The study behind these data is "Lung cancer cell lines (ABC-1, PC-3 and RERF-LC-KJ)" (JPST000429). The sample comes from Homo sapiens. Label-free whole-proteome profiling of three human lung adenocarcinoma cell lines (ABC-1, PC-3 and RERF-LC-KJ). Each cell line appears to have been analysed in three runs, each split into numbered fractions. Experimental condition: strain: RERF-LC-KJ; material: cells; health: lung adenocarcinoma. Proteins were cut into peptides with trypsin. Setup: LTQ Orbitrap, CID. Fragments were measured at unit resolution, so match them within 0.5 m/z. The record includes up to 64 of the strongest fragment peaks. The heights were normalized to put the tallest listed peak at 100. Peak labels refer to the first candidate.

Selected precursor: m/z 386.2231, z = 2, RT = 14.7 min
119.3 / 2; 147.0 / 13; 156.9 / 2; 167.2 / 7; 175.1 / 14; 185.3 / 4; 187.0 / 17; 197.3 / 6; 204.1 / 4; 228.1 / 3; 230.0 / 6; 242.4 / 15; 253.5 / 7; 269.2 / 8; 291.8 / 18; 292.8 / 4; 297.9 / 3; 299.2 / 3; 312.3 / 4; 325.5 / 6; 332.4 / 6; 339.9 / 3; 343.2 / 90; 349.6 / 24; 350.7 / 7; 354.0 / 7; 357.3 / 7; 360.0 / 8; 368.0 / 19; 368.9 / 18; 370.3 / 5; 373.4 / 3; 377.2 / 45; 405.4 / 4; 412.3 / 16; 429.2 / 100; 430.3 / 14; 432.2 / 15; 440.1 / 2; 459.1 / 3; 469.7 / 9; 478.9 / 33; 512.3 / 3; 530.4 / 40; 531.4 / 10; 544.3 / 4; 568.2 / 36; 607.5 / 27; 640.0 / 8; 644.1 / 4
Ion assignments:
y1	147.0
y2	204.1
y4	429.2
y5	530.4
b3	343.2
b5	568.2
y5-H2O	512.3
y4-NH3 or a4	412.3
p-H2O++	377.2
y4 M+1	430.3
y5 M+1	531.4
Putative peptide: LQTPQGK
Certainty: 95%
Calculated monoisotopic mass: 770.4287 Da
Precursor mass error: +3.9 ppm
Matched intensity: 52%
Protein: Disintegrin and metalloproteinase domain-containing protein 19 (ADAM19, Q9H013)
Residues the ladder does not order: L1-Q2, P4-Q5